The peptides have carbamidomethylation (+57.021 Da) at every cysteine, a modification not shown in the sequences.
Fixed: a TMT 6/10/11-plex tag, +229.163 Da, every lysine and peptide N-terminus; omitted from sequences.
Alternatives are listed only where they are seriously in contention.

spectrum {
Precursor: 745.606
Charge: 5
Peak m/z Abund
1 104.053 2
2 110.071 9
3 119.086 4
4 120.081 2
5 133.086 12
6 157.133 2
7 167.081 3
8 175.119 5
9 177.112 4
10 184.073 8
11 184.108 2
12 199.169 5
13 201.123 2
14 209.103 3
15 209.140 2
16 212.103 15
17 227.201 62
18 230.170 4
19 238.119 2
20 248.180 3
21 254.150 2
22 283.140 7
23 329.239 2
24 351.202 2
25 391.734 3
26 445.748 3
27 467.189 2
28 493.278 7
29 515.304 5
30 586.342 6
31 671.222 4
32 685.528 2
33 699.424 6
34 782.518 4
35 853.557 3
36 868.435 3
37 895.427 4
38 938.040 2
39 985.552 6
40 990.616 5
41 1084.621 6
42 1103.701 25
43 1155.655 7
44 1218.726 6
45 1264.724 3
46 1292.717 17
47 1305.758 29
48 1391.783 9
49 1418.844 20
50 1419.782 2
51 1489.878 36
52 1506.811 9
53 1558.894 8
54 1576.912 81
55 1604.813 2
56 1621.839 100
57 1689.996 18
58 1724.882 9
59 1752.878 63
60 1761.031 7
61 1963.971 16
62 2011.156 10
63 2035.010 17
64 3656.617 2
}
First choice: VADALTNAVAHVDDMPNALSALSDLHAHKLR
Posterior probability: 0.99
Elemental formula: C156[13C]8H269N45[15N]2O49S
Matched intensity: 80%
Bond coverage: 25 of 30
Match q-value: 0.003
Labelled peaks: {"104.053": "imm. M", "110.071": "imm. H", "175.119": "y1", "184.108": "int. PN-CO", "201.123": "int. LS", "209.103": "int. AH", "212.103": "int. PN", "230.170": "cleaved tag", "283.140": "int. PNA", "329.239": "b1", "467.189": "int. HVDD", "515.304": "b3", "586.342": "b4", "699.424": "b5", "782.518": "y4", "853.557": "y5", "868.435": "b15-NH3++", "938.040": "y15++", "985.552": "b8", "990.616": "y6", "1084.621": "b9", "1103.701": "y7", "1155.655": "b10", "1218.726": "y8", "1264.724": "a11", "1292.717": "b11", "1305.758": "y9", "1391.783": "b12", "1418.844": "y10", "1489.878": "y11", "1506.811": "b13", "1558.894": "y12-H2O", "1576.912": "y12", "1604.813": "b14-NH3", "1621.839": "b14", "1689.996": "y13", "1724.882": "a15", "1752.878": "b15", "1761.031": "y14", "1963.971": "b17", "2035.010": "b18"}

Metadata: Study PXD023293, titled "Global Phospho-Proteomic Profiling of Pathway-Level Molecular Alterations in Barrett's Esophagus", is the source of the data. Species of origin: Homo sapiens. Conditions of this sample: material: esophageal biopsy; multiplexed: Barrett's esophagus, paired adjacent normal and non-Barrett's control biopsies. Cleaved with trypsin. The measurements were made on Q Exactive HF-X. Charge deconvolution was applied to those fragments whose charge was readable.